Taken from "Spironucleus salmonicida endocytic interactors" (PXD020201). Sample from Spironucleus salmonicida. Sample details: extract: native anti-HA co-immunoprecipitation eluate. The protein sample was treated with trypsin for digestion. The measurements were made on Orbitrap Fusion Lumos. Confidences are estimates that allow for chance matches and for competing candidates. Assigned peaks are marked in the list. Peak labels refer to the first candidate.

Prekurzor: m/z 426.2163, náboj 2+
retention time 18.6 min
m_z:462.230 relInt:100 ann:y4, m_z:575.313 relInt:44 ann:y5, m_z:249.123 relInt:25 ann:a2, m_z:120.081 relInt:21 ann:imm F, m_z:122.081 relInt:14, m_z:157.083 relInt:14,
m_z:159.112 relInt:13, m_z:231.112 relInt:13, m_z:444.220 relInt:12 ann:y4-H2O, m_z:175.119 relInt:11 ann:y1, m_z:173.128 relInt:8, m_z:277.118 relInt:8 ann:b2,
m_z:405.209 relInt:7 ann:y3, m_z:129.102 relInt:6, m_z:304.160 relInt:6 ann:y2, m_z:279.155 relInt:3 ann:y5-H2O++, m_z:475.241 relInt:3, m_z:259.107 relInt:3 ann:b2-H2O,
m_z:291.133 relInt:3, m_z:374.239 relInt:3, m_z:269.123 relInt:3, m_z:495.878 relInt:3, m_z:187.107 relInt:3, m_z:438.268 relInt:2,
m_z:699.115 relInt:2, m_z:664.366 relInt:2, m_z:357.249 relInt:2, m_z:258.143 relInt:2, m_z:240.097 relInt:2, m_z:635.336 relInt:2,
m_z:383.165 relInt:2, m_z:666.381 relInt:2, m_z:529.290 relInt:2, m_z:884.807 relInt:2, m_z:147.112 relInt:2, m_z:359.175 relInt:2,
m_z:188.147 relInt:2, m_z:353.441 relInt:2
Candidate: EFIGTER [99%]
PTMs: none; Theoretical neutral mass: 850.4185 Da; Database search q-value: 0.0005; Protein: Tetratricopeptide repeat protein (SS50377_17946, V6LDR4); Species: Spironucleus salmonicida; Order taken from the database: E1-F2